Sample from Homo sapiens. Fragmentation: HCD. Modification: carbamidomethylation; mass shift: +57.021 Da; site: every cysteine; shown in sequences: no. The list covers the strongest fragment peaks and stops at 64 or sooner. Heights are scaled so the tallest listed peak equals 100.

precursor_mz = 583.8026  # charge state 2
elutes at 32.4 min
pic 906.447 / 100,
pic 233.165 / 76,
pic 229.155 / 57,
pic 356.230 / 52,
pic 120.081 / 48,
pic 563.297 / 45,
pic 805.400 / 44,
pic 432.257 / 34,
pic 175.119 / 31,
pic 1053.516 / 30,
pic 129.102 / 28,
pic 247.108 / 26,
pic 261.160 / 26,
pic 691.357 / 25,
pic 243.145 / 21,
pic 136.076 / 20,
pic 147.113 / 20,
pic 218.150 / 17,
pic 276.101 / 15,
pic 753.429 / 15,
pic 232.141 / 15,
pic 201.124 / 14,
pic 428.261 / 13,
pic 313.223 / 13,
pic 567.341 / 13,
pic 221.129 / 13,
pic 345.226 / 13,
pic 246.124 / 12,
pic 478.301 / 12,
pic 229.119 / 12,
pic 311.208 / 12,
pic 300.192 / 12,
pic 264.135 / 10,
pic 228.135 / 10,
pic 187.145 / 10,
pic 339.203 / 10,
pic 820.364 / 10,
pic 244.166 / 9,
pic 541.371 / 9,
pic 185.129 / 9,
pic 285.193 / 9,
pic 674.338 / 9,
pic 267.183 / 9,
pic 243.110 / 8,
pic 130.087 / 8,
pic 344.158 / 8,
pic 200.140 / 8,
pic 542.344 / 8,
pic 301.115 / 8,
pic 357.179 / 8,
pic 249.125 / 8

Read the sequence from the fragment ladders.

The neutral mass of the precursor (m/z 583.8026, 2+) is 1165.591 Da.

The y-ion series, read from the C-terminus, with a start of 19.018 (water plus a proton):
y1 175.119: +156.101 = R
y2 232.141: +57.022 = G
y3 345.226: +113.085 = L/I
y4 432.257: +87.031 = S
y5 563.297: +131.040 = M
y6 691.357: +128.060 = Q
y7 805.400: +114.043 = N
y8 906.447: +101.047 = T
y9 1053.516: +147.069 = F
End of the y ladder to MH+: 113.08 = L/I

Peptide: IFTNQMSIGR | calculated mass: 1165.591 Da. These steps cannot tell L from I.

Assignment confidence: very strong
Ion assignments:
  120.08 immonium F
  175.12 y1
  201.12 int SI
  221.13 int FT-CO
  232.14 y2
  233.17 a2
  243.11 int NQ
  249.13 int FT
  261.16 b2
  344.16 int TNQ
  345.23 y3
  432.26 y4
  563.30 y5
  691.36 y6
  805.40 y7
  906.45 y8
  1053.52 y9